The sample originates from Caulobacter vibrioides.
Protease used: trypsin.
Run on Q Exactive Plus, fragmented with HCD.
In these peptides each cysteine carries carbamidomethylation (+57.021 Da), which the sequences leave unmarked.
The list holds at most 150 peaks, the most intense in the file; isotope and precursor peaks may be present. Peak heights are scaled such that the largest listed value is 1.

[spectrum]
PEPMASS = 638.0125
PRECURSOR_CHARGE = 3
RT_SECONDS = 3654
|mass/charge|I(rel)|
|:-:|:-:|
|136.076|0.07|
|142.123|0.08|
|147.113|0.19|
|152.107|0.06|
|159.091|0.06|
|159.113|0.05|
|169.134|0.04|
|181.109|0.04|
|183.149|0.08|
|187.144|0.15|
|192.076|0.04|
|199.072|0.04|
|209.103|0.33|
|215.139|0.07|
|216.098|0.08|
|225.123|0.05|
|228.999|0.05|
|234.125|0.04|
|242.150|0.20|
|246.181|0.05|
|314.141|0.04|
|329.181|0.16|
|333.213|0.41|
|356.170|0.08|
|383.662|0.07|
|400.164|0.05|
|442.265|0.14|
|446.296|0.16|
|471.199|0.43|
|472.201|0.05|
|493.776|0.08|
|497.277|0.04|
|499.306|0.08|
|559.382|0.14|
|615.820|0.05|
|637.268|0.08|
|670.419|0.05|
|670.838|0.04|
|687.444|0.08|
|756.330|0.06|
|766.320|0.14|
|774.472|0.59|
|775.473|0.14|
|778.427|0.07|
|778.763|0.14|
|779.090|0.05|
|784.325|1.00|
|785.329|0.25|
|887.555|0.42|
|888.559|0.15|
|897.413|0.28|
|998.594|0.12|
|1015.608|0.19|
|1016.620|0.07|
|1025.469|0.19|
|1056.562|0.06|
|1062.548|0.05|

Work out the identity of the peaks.
147.113: y1 +K
246.181: y2 +V
333.213: y3 +S
446.296: y4 +L
559.382: y5 +L
687.444: y6 +Q
774.472: y7 +S
887.555: y8 +L
1015.608: y9 +Q
209.103: b2 +AH
356.170: b3 +F
471.199: b4 +D
784.325: b7 +PSE
897.413: b8 +I
1025.469: b9 +Q
215.139: y4-NH3²⁺
670.419: y6-NH3
998.594: y9-NH3
499.306: y9-H2O²⁺
766.320: b7-H2O
383.662: b7-H2O²⁺
181.109: a2
756.330: a7
216.098: int. SQ
242.150: int. IQ
329.181: int. QLS
400.164: int. HFD
442.265: int. IQLS
472.201: b4 13C
775.473: y7 13C
785.329: b7 13C
888.559: y8 13C
1016.620: y9 13C

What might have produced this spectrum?
AHFDPSEIQLSQLLSVK (near certain, 99%)